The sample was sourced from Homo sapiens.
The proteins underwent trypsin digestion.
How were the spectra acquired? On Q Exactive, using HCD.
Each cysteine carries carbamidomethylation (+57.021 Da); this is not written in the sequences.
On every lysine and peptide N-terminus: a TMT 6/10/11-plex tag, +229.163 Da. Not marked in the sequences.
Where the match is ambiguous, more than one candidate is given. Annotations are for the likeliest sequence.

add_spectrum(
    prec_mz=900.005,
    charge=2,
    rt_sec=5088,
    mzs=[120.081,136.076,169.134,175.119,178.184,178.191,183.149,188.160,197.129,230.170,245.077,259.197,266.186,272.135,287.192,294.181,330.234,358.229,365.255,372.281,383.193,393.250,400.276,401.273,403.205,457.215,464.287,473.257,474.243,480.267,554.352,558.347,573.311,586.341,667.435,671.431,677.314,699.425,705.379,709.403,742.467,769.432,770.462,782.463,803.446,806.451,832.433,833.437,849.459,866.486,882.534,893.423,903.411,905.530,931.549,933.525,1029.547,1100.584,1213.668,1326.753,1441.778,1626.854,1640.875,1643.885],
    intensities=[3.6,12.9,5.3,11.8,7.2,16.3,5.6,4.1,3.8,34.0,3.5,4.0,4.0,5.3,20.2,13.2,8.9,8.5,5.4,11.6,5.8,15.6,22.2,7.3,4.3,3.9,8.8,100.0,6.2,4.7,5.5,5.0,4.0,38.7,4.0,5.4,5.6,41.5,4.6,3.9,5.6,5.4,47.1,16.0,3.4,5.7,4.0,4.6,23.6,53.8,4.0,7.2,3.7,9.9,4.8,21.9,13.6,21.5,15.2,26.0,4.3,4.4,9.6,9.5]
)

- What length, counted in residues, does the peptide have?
  It contains 16 residues.

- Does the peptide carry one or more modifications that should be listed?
  No reportable modification.

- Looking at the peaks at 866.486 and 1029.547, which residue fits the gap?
  The residue matching the gap of 163.061 is tyrosine (Y), residue mass 163.063.

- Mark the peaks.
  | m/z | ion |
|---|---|
| 136.076 | Imm-Y |
| 169.134 | int. PV-CO |
| 175.119 | y1 |
| 197.129 | int. PV |
| 230.170 | tag ion |
| 259.197 | a1 |
| 272.135 | y2-NH3 |
| 287.192 | b1 |
| 294.181 | int. PPV |
| 330.234 | a2 |
| 358.229 | b2 |
| 393.250 | int. PPVV |
| 403.205 | y4 |
| 457.215 | y5-NH3 |
| 464.287 | int. PPVVA |
| 473.257 | b3 |
| 474.243 | y5 |
| 558.347 | a4 |
| 573.311 | y6 |
| 586.341 | b4 |
| 671.431 | a5 |
| 699.425 | b5 |
| 742.467 | a6 |
| 769.432 | y8 |
| 770.462 | b6 |
| 849.459 | y9-NH3 |
| 866.486 | y9 |
| 905.530 | a7 |
| 933.525 | b7 |
| 1029.547 | y10 |
| 1100.584 | y11 |
| 1213.668 | y12 |
| 1326.753 | y13 |
| 1441.778 | y14 |

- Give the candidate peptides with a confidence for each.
  GADILAYPPVVAGGNR [very high, 99%]

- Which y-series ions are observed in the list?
  y1, y4, y5, y6, y8, y9, y10, y11, y12, y13 and y14.

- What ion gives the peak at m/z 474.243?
  Ion: y5. m/z: 474.243. Corresponds to the last 5 residues (AGGNR), charge 1+.

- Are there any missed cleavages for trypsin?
  No, none.

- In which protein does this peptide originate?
  Xaa-Pro aminopeptidase 3 (XPNPEP3, Q9NQH7), residues 294 to 309.